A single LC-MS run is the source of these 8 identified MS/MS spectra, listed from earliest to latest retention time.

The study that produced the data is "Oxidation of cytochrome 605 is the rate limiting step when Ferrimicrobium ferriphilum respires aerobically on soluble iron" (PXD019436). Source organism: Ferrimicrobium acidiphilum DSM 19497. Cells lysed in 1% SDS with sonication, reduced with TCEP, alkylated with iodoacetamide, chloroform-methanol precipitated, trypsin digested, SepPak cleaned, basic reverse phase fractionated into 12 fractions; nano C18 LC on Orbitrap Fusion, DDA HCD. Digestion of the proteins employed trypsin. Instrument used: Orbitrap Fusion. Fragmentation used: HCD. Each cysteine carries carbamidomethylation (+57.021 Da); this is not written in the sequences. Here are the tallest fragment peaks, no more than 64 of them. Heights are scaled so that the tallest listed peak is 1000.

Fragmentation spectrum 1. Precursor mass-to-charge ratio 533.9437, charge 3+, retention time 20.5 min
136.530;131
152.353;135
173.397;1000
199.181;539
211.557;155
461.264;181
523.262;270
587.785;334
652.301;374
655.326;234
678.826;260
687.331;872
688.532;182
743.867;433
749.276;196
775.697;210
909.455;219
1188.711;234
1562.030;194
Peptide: LLAQHQGSLEASM(ox)AK - highly likely, 90%
Mods: oxidation on M13
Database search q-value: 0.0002
Fragment annotation:
| m/z | ion |
|---|---|
| 523.262 | y5 |
| 652.301 | y6 |
| 587.785 | y11(2+) |
| 687.331 | y13(2+) |
| 743.867 | y14(2+) |
| 678.826 | y13-NH3(2+) |
| 199.181 | a2 |

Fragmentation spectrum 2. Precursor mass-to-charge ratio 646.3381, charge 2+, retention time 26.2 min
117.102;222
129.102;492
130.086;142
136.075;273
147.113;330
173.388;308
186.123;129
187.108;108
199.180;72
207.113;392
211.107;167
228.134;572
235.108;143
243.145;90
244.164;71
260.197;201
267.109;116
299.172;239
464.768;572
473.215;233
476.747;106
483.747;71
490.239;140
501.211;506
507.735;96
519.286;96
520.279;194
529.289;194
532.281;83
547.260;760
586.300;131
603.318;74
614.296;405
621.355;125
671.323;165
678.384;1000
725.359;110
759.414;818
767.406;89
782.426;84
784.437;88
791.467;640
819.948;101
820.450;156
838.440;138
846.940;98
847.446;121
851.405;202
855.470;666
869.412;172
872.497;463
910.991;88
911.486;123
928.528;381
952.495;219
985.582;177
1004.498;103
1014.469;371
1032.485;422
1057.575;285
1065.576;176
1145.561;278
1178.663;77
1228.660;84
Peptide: SFEHLGPTYIK - almost certain, 99%
Mods: none
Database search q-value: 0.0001
Fragment annotation:
| m/z | ion |
|---|---|
| 147.113 | y1 |
| 260.197 | y2 |
| 621.355 | y5 |
| 678.384 | y6 |
| 791.467 | y7 |
| 928.528 | y8 |
| 464.768 | y8(2+) |
| 1057.575 | y9 |
| 529.289 | y9(2+) |
| 235.108 | b2 |
| 501.211 | b4 |
| 614.296 | b5 |
| 671.323 | b6 |
| 869.412 | b8 |
| 1032.485 | b9 |
| 1145.561 | b10 |
| 129.102 | y1-H2O |
| 130.086 | y1-NH3 |
| 520.279 | y9-H2O(2+) |
| 851.405 | b8-H2O |
| 1014.469 | b9-H2O |
| 507.735 | b9-H2O(2+) |
| 207.113 | a2 |
| 473.215 | a4 |
| 586.300 | a5 |
| 267.109 | int. EH |
| 136.075 | imm Y |

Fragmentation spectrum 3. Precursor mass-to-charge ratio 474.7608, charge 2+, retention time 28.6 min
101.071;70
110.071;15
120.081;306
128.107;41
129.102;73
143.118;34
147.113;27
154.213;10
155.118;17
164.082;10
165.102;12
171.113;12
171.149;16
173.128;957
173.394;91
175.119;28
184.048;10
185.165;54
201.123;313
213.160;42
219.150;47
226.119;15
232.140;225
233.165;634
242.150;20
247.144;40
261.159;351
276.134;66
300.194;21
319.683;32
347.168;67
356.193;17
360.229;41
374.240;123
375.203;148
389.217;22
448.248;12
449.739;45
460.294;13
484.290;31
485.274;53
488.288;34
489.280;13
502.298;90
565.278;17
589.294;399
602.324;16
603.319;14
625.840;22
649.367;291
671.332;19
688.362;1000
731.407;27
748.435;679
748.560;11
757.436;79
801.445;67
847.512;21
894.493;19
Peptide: FIVLEDGR - almost certain, 99%
Mods: none
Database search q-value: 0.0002
Fragment annotation:
| m/z | ion |
|---|---|
| 175.119 | y1 |
| 232.140 | y2 |
| 347.168 | y3 |
| 589.294 | y5 |
| 688.362 | y6 |
| 801.445 | y7 |
| 261.159 | b2 |
| 360.229 | b3 |
| 671.332 | y6-NH3 |
| 233.165 | a2 |
| 185.165 | int. IV-CO |
| 213.160 | int. IV |
| 120.081 | imm F |

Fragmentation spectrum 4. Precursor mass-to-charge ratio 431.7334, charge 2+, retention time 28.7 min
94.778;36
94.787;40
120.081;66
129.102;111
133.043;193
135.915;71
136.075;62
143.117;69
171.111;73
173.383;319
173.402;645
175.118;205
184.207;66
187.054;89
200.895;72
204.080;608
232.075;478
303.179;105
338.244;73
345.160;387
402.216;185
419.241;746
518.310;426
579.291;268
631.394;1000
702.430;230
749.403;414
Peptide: CALVPFR - almost certain, 99%
Mods: only the fixed ones
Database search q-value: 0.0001
Fragment annotation:
| m/z | ion |
|---|---|
| 175.118 | y1 |
| 419.241 | y3 |
| 518.310 | y4 |
| 631.394 | y5 |
| 702.430 | y6 |
| 232.075 | b2 |
| 345.160 | b3 |
| 402.216 | y3-NH3 |
| 133.043 | a1 |
| 204.080 | a2 |
| 120.081 | imm F |

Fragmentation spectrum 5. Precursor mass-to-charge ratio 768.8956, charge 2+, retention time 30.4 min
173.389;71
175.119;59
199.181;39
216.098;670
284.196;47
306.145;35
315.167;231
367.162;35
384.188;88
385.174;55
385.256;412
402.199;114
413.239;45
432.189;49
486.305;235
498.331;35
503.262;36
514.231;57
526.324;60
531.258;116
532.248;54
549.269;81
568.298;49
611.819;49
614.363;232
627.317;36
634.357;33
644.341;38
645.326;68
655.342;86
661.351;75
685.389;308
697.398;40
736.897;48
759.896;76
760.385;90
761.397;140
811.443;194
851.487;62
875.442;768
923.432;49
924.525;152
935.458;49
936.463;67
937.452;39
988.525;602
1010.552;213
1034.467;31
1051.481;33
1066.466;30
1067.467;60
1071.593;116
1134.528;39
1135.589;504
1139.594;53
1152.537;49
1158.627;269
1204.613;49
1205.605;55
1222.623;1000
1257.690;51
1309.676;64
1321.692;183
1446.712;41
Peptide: TNVSFINM(ox)GATPLR - almost certain, 99%
Mods: oxidation on M8
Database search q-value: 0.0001
Fragment annotation:
| m/z | ion |
|---|---|
| 175.119 | y1 |
| 385.256 | y3 |
| 486.305 | y4 |
| 614.363 | y6 |
| 761.397 | y7 |
| 875.442 | y8 |
| 988.525 | y9 |
| 1135.589 | y10 |
| 568.298 | y10(2+) |
| 1222.623 | y11 |
| 611.819 | y11(2+) |
| 1321.692 | y12 |
| 661.351 | y12(2+) |
| 216.098 | b2 |
| 315.167 | b3 |
| 402.199 | b4 |
| 549.269 | b5 |
| 923.432 | b8 |
| 1051.481 | b10 |
| 1152.537 | b11 |
| 697.398 | y7-CH4SO |
| 811.443 | y8-CH4SO |
| 924.525 | y9-CH4SO |
| 1071.593 | y10-CH4SO |
| 1158.627 | y11-CH4SO |
| 1204.613 | y11-H2O |
| 1205.605 | y11-NH3 |
| 1257.690 | y12-CH4SO |
| 384.188 | b4-H2O |
| 385.174 | b4-NH3 |
| 531.258 | b5-H2O |
| 644.341 | b6-H2O |
| 645.326 | b6-NH3 |
| 1034.467 | b10-NH3 |
| 1134.528 | b11-H2O |
| 736.897 | p-CH4SO(2+) |
| 759.896 | p-H2O(2+) |
| 760.385 | p-NH3(2+) |
| 432.189 | int. INM(ox)G |
Probable co-eluting peptide: LLGLEPIDPPKSEK, charge 2, m/z 768.44; its peaks: b3 284.196, b5 526.324, y6 685.389, b8 851.487, y9 1010.552, y10 1139.594

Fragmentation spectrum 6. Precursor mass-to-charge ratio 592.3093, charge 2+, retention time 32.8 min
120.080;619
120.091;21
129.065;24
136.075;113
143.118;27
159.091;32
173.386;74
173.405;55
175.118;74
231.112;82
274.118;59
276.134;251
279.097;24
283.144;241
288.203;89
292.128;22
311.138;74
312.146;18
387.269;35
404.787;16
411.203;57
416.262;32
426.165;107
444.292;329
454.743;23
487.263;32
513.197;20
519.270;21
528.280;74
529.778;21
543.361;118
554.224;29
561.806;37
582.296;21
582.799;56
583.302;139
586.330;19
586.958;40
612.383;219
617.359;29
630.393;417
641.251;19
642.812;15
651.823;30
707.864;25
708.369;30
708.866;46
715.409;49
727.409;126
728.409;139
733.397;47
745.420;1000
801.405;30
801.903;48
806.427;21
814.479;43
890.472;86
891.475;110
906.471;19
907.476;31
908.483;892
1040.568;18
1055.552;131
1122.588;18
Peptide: GAFYDSVGVLR - almost certain, 99%
Mods: none
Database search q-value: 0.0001
Fragment annotation:
| m/z | ion |
|---|---|
| 175.118 | y1 |
| 288.203 | y2 |
| 387.269 | y3 |
| 444.292 | y4 |
| 543.361 | y5 |
| 630.393 | y6 |
| 745.420 | y7 |
| 908.483 | y8 |
| 454.743 | y8(2+) |
| 1055.552 | y9 |
| 528.280 | y9(2+) |
| 129.065 | b2 |
| 276.134 | b3 |
| 554.224 | b5 |
| 641.251 | b6 |
| 612.383 | y6-H2O |
| 727.409 | y7-H2O |
| 890.472 | y8-H2O |
| 519.270 | y9-H2O(2+) |
| 583.302 | p-H2O(2+) |
| 279.097 | int. YD |
| 283.144 | int. FY-CO |
| 311.138 | int. FY |
| 426.165 | int. FYD |
| 513.197 | int. FYDS |
| 120.080 | imm F |
| 136.075 | imm Y |

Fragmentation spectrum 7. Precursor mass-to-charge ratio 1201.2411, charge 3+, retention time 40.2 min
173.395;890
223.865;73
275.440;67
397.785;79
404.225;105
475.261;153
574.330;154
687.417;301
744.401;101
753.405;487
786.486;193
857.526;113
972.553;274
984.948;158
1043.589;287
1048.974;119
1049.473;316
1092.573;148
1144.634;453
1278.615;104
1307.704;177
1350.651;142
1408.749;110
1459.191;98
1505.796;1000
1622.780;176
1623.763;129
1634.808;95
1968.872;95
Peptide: VDLTGQHPMIWASDASEEEPTYTADAVIVATGAR - highly likely, 90%
Mods: none
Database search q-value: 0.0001
Fragment annotation:
| m/z | ion |
|---|---|
| 404.225 | y4 |
| 475.261 | y5 |
| 574.330 | y6 |
| 687.417 | y7 |
| 786.486 | y8 |
| 857.526 | y9 |
| 972.553 | y10 |
| 1043.589 | y11 |
| 1144.634 | y12 |
| 1307.704 | y13 |
| 1408.749 | y14 |
| 1505.796 | y15 |
| 753.405 | y15(2+) |
| 1278.615 | b11 |
| 1622.780 | b15 |
| 1048.974 | b19(2+) |
| 744.401 | y15-H2O(2+) |

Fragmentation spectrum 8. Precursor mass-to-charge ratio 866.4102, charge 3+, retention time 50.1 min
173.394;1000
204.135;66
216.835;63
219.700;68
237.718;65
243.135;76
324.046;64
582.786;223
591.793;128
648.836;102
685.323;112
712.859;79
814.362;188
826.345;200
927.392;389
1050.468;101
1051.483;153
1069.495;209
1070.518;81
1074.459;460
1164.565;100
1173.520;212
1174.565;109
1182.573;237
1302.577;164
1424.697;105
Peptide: EPVMEVEPGTILEVFTEDCFAGK - highly likely, 85% or none of these - less likely, 15%
Mods: only the fixed ones
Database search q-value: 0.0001
Fragment annotation:
| m/z | ion |
|---|---|
| 204.135 | y2 |
| 826.345 | y7 |
| 927.392 | y8 |
| 1074.459 | y9 |
| 1173.520 | y10 |
| 1302.577 | y11 |
| 685.323 | b6 |
| 814.362 | b7 |
| 1069.495 | b10 |
| 1182.573 | b11 |
| 1424.697 | b13 |
| 1051.483 | b10-H2O |
| 1164.565 | b11-H2O |
| 243.135 | int. LE |